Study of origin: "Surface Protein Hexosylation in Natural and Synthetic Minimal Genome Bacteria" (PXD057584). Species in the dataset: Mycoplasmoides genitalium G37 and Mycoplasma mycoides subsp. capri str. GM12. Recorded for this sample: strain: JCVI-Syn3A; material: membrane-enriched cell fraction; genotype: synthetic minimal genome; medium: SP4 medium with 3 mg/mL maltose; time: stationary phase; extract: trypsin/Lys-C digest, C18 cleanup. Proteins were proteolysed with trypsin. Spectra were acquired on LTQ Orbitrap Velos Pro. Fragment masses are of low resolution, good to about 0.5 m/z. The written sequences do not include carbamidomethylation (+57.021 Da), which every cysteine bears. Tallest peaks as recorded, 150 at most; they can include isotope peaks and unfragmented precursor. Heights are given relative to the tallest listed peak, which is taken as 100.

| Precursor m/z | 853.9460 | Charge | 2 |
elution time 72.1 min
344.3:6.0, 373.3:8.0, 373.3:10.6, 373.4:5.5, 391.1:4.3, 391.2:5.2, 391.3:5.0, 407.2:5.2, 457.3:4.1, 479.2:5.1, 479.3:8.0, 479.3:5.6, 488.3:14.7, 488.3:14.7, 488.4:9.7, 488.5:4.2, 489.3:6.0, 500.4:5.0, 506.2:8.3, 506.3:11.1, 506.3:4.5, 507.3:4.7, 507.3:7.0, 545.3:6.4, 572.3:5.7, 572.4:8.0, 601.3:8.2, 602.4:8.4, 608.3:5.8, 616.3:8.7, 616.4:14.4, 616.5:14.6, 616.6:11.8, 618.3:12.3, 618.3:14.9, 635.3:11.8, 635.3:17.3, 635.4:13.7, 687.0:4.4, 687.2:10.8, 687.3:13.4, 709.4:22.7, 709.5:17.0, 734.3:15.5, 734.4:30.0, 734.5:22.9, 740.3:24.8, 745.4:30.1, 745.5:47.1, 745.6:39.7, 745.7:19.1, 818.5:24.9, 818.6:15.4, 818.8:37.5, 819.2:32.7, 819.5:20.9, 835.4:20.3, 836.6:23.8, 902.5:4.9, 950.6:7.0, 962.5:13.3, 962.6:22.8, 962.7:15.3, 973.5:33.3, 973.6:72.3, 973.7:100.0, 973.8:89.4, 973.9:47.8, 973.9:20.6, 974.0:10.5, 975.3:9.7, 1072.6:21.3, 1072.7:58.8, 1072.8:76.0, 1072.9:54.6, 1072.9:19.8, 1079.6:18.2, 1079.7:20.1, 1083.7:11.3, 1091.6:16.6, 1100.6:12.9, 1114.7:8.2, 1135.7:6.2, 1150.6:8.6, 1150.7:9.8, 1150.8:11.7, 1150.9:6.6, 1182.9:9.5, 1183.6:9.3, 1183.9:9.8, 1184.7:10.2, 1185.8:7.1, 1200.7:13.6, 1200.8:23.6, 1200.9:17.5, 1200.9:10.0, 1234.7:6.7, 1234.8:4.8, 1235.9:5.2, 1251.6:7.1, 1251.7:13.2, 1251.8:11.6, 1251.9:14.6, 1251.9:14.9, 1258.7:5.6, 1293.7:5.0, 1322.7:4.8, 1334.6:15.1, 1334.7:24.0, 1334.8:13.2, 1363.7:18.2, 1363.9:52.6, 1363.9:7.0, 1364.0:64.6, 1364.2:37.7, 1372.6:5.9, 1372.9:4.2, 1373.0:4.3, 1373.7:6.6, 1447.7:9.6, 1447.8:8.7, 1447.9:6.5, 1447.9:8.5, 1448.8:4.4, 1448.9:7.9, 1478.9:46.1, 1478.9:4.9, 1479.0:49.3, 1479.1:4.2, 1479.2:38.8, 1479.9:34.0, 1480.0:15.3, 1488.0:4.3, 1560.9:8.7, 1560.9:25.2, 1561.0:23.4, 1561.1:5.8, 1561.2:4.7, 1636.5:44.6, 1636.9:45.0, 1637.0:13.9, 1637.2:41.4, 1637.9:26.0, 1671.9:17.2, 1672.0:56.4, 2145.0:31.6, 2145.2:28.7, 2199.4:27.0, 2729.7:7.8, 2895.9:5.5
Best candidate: VEDYQVIDEKDLLK
Match confidence: 90%
Modifications: none
Chemical formula: C76H123N17O27
Monoisotopic mass: 1705.8774 Da
Error: +0.0 ppm
Matched intensity: 22%
Bond coverage: 11 of 13
Source protein: OB-fold nucleic acid binding domain protein (TS59_0545, A0AAE2EI10)
Protein positions: 85-98
Observed mass: 1705.877 Da
Order not fixed by the main ion series: V1-E2, I7-D8
Peak annotations: 373.3 [y3], 488.3 [y4], 616.5 [y5], 745.5 [y6], 973.7 [y8], 1072.8 [y9], 1200.8 [y10], 1364.0 [y11], 1479.0 [y12], 740.3 [y12++], 344.3 [b3], 635.3 [b5], 734.4 [b6], 962.6 [b8], 1091.6 [b9], 1334.7 [b11], 1447.7 [b12], 1560.9 [b13], 1182.9 [y10-H2O], 618.3 [b5-NH3], 479.3 [a4]